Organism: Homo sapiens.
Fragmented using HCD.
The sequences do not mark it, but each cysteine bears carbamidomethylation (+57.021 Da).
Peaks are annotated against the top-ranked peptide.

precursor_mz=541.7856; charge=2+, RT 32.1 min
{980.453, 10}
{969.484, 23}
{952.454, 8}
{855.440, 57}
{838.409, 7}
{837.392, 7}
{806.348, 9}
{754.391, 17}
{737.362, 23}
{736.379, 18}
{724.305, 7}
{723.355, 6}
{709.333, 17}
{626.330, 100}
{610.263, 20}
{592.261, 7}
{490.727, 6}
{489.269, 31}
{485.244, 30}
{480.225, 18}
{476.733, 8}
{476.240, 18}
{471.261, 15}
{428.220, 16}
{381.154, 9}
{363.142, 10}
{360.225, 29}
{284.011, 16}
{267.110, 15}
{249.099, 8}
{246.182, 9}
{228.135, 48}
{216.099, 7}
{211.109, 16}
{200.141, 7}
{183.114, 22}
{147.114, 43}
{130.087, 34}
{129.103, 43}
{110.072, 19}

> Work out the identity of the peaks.
626.330 (y5); 855.440 (y7); 228.135 (b2); 129.103 (y1-H2O); 147.114 (y1); 130.087 (y1-NH3); 489.269 (y4); 485.244 (y8^2); 360.225 (y3); 969.484 (y8); 737.362 (y6-NH3); 110.072 (imm. H); 736.379 (y6-H2O); 476.240 (y8-H2O^2); 480.225 (internal HENV); 754.391 (y6); 428.220 (y7^2); 211.109 (b2-NH3); 471.261 (y4-H2O); 267.110 (internal HE); 363.142 (internal HEN-H2O); 381.154 (internal HEN); 246.182 (y2); 249.099 (internal HE-H2O); 476.733 (y8-NH3^2); 952.454 (y8-NH3); 200.141 (a2); 838.409 (y7-NH3); 837.392 (b7); 216.099 (internal NT); 723.355 (b6)

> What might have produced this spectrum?
1) INTQHENVK (very strong, 99%)

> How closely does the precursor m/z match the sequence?
The mass error is +4.6 ppm, as the calculated m/z is 541.7831.